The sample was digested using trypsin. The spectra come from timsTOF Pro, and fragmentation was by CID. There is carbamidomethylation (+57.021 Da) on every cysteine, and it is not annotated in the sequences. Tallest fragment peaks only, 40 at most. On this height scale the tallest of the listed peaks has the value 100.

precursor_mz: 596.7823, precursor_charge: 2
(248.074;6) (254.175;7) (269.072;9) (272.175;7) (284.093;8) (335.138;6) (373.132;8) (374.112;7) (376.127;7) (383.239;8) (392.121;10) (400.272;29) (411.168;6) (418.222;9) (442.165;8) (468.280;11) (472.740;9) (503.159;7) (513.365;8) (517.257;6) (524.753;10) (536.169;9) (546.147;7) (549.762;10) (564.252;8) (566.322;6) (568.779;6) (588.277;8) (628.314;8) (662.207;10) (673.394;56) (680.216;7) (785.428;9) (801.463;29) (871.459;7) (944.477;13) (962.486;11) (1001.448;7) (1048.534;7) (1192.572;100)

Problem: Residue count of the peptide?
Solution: 10 residues in total.

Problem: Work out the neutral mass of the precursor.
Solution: 1191.550 Da. Working: subtract the proton mass 1.00728 from the m/z, then multiply by 2.

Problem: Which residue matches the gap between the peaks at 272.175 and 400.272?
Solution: The match is lysine (K): gap 128.097, residue mass 128.095.

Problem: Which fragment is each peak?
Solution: 272.175 (y(2)+) | 400.272 (y(3)+) | 513.365 (y(4)+) | 673.394 (y(5)+) | 524.753 (y(8)++) | 392.121 (b(4)+) | 680.216 (b(6)+) | 383.239 (y(3)-NH3+) | 374.112 (b(4)-H2O+) | 503.159 (b(5)-NH3+) | 662.207 (b(6)-H2O+) | 588.277 (prec-NH3++) | 1192.572 (prec+)

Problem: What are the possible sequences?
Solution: GSSCQCLKPR [near certain]

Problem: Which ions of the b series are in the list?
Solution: b4 and b6.

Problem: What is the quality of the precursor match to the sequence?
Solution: Compared with the calculated m/z (596.7817), the error amounts to +1.0 ppm.